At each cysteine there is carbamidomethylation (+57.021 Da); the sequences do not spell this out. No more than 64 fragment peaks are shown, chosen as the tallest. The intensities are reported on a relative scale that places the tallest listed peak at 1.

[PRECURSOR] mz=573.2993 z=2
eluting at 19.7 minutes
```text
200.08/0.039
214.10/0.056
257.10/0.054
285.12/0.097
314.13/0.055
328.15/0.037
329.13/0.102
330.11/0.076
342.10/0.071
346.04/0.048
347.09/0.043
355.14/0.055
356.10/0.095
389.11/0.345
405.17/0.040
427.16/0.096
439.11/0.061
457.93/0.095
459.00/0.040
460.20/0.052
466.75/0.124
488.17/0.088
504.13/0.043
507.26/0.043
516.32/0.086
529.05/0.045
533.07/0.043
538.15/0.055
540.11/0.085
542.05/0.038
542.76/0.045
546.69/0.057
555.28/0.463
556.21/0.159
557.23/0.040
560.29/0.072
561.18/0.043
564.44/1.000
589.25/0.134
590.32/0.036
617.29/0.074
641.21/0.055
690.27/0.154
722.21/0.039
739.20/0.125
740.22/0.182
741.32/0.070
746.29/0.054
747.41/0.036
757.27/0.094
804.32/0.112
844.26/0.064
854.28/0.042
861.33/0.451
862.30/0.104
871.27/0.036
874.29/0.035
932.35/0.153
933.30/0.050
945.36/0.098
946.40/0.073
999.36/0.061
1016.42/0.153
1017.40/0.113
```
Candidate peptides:
- GGVAGNTTVNQK	firm, 99%
Modified residues: none
Formula: C46H80N16O18
Mass error: +0.3 ppm
Matched intensity: 60%
Bonds covered: 10 of 11
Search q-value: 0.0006
Specificity: one end was not made by the enzyme
Annotated peaks: 214.10 is b3, 285.12 is b4, 314.13 is a5, 342.10 is b5, 389.11 is y3, 439.11 is b6-NH3, 466.75 is y9++, 488.17 is y4, 516.32 is y10++, 540.11 is b7-NH3, 564.44 is p-H2O++, 589.25 is y5, 590.32 is y5 isotope, 641.21 is b8-NH3, 690.27 is y6, 739.20 is b9-H2O, 740.22 is b9-NH3, 741.32 is b9-NH3 isotope, 757.27 is b9, 804.32 is y7, 844.26 is y8-NH3, 854.28 is b10-NH3, 861.33 is y8, 862.30 is y8 isotope, 871.27 is b10, 932.35 is y9, 933.30 is y9 isotope, 999.36 is b11

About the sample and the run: Source species: Escherichia coli. The sample: method: C18 nanoLC, Orbitrap Fusion Lumos, positive mode, DDA CID. The digest was prepared with trypsin. Precursors were fragmented using CID. Expect fragment mass errors of up to 0.5 m/z.